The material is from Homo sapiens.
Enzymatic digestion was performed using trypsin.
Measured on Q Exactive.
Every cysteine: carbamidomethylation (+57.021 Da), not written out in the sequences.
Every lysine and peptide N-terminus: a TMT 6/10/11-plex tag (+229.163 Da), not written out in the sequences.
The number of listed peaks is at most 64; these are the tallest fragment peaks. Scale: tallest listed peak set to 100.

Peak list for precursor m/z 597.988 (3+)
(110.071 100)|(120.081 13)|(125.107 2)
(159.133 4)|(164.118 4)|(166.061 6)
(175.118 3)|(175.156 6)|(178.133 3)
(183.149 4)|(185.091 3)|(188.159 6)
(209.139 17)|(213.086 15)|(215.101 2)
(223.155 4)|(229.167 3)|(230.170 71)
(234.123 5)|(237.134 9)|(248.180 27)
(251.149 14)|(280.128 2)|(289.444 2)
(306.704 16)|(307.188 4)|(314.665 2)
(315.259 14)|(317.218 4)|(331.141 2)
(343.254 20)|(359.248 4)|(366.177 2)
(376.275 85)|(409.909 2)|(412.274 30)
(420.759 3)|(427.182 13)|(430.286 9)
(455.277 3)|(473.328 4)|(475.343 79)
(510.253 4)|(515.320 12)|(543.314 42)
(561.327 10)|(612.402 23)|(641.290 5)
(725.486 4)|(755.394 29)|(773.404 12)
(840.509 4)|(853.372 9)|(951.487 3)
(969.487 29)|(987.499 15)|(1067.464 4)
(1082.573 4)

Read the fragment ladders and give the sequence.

With a charge of 3+, the precursor at m/z 597.988 amounts to 1790.942 Da as a neutral molecule.

From a start of water plus a proton (19.018), the y ions read from the C-terminal end:
y1 376.275: +357.257 = K(+229.16)
y2 475.343: +99.068 = V
y3 612.402: +137.059 = H
y4 725.486: +113.084 = L/I
y5 840.509: +115.023 = D
Difference between MH+ and the last y ion: 951.44 = a gap of unknown composition

Starting from a proton (1.007), the b series reads from the N-terminus:
b1 343.254: +342.247 = L/I with the terminal +229.16
b2 510.253: +166.999 = S(+79.97)
b3 641.290: +131.037 = M
b5 853.372: +212.082 = a gap (could be D + P, in either order)
b7 1067.464: +214.092 = a gap (could be D + V, in either order)

Between the cleavages of b 853.372 and y 840.509, by the precursor mass: 99.08 = V

So far the sequence reads LS(+79.97)M(212.082 Da)VDLHVK, with masses in place of the unread parts. Leu and Ile weigh the same, so both are written L.

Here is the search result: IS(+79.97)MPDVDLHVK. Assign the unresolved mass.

212.082 Da is PD, whose residues add up to 212.080.
Whole peptide: calculated 1790.941 Da, measured 1790.942.

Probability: 99%
Fragment ions: 110.07 (imm(H)) | 376.28 (y1) | 475.34 (y2) | 230.17 (whole tag) | 543.31 (b3-H3PO4) | 412.27 (b2-H3PO4) | 969.49 (b7-H3PO4) | 755.39 (b5-H3PO4) | 612.40 (y3) | 343.25 (b1) | 209.14 (internal-HV-CO) | 306.70 (y3++) | 213.09 (internal-PD) | 251.15 (internal-LH) | 315.26 (a1) | 427.18 (internal-PDVD) | 853.37 (b5) | 237.13 (internal-HV) | 641.29 (b3) | 223.16 (internal-LH-CO) | 840.51 (y5) | 1082.57 (b8-H3PO4) | 1067.46 (b7) | 359.25 (y1-NH3) | 725.49 (y4) | 510.25 (b2) | 420.76 (y5++) | 185.09 (internal-PD-CO) | 366.18 (internal-DLH) | 215.10 (internal-DV)